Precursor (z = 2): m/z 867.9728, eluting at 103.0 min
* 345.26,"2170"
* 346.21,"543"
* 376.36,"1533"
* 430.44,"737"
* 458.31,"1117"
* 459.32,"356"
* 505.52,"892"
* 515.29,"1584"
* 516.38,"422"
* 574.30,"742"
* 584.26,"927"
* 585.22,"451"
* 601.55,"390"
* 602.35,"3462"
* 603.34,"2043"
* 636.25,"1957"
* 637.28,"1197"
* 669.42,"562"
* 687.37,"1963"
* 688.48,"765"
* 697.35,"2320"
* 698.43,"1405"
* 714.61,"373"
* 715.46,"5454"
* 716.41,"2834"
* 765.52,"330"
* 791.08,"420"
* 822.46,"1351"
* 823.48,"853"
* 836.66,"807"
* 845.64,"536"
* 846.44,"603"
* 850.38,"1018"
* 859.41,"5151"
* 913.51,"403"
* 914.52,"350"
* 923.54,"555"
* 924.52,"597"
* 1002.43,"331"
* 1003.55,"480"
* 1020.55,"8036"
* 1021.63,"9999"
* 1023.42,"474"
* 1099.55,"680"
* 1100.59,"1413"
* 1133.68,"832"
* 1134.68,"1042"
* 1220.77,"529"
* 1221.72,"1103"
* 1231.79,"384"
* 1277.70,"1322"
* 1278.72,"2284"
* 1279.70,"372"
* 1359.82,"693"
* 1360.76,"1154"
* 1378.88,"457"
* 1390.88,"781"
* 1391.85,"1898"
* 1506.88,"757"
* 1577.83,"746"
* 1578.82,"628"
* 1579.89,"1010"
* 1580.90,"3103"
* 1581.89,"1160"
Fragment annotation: y1 = 376.36, y2 = 505.52, y3 = 636.25, y4 = 765.52, y5 = 822.46, y6 = 923.54, y7 = 1020.55, y8 = 1133.68, y9 = 1220.77, y10 = 1277.70, y11 = 1390.88, b1 = 345.26, b2 = 458.31, b3 = 515.29, b4 = 602.35, b5 = 715.46, b7 = 913.51, b9 = 1099.55, b11 = 1359.82, y7-NH3 = 1003.55, b4-H2O = 584.26, b5-H2O = 697.35, a2 = 430.44, a4 = 574.30, prec-H2O^2+ = 859.41, b2 isotope = 459.32, b3 isotope = 516.38, b4-H2O isotope = 585.22, b5 isotope = 716.41, y5 isotope = 823.48
Peptide matches:
1) [TMT6plex]-DLGSLPTGEMEK[TMT6plex] (99%)
Modifications: a TMT 6/10/11-plex tag on the N-terminus and a TMT 6/10/11-plex tag on K12; Chemical formula: C69[13C]8H129N15[15N]2O25S; Error: +2.0 ppm; Matched intensity: 54%; Cleavages seen: 11 of 11; Measured neutral mass: 1733.931 Da

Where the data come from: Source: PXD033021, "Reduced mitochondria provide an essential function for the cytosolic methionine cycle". The sample was obtained from Paratrimastix pyriformis. Sample details: material: cells; tmt channels: differential centrifugation subcellular fractions (LOPIT). The protease here was trypsin. The fragmentation method was CID, and the measurements were made on Orbitrap Fusion. The fragment scans are low resolution (about ±0.5 m/z).